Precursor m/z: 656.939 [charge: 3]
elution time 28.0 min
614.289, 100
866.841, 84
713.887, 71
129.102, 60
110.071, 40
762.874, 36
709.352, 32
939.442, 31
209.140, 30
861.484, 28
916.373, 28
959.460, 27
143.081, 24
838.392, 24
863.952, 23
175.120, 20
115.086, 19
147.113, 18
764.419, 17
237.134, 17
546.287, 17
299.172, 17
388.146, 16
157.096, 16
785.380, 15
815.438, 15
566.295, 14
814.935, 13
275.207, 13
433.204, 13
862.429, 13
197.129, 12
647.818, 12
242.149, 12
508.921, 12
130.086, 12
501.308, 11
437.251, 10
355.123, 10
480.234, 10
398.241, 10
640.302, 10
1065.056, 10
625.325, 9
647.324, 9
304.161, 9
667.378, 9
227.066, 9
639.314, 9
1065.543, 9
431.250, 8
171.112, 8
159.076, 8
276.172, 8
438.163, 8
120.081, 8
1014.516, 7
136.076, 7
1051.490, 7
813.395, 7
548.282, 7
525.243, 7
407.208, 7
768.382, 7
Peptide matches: {"HVSSEEMMREC[Carbamidomethyl]ADMTR": "good"}
Modified residues: carbamidomethylation on C11
Share of listed intensity explained: 20%
Observed mass: 1967.795 Da
Assigned peaks:
866.841 y14^2
110.071 imm. H
209.140 a2
916.373 y15^2
175.120 y1
237.134 b2
276.172 y2
407.208 y3
Likely co-fragmented peptide: EDQTEYLEER, 2+, precursor 656.29. Ions: y2 304.161, y3 433.204, y4 546.287, y5 709.352, y6 838.392, y7 939.442

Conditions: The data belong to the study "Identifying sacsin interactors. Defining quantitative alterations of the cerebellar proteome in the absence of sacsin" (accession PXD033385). Species in the dataset: Homo sapiens and Mus musculus. The sample: strain: C57BL/6; material: cerebellum; genotype: wild type; extract: whole tissue lysate (8 M urea); method: Orbitrap Exploris 480. Peptides were generated by digestion with trypsin. Peptides were fragmented with HCD.